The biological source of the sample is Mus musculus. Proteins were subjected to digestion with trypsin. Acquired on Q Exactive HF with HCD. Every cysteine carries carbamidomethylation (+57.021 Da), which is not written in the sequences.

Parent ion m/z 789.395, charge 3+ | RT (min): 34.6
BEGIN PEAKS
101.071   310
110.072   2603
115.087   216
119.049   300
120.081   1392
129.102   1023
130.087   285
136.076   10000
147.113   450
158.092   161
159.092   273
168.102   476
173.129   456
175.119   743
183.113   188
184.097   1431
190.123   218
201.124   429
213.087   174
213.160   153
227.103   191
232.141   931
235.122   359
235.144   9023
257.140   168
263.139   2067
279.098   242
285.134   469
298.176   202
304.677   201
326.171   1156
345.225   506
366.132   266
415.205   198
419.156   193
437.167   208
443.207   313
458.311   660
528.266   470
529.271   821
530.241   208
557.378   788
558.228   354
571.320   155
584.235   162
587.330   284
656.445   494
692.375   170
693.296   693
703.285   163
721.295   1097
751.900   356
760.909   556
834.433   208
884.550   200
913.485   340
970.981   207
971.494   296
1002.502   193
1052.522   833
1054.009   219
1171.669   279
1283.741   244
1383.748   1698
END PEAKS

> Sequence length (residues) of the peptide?
Residue count: 20.

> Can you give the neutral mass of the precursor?
Subtract 1.00728 from the m/z and multiply the result by 3: 2365.163 Da.

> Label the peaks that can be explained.
mz,ion
110.072,H immonium
120.081,F immonium
136.076,Y immonium
158.092,y(1)-NH3
175.119,y(1)
213.087,PD internal
213.160,VL internal
232.141,y(2)
235.144,a(2)
257.140,FH-CO internal
263.139,b(2)
279.098,YD internal
285.134,FH internal
345.225,y(3)
366.132,YDS internal
437.167,YDSA internal
443.207,SAFH internal
458.311,y(4)
557.378,y(5)
656.445,y(6)
692.375,y(12) 2+
751.900,y(13)-H2O 2+
760.909,y(13) 2+
884.550,y(7)
913.485,y(16) 2+
970.981,y(17) 2+
1052.522,y(18) 2+
1171.669,y(10)
1383.748,y(12)

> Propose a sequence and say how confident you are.
YVYDSAFHPDTGEK[Succinyl]VVLIGR (confidence 0.99)

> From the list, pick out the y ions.
y1, y2, y3, y4, y5, y6, y7, y10, y12, y13, y16, y17 and y18.

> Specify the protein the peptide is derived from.
Sideroflexin-3 (Sfxn3, Q91V61), residues 72 to 91.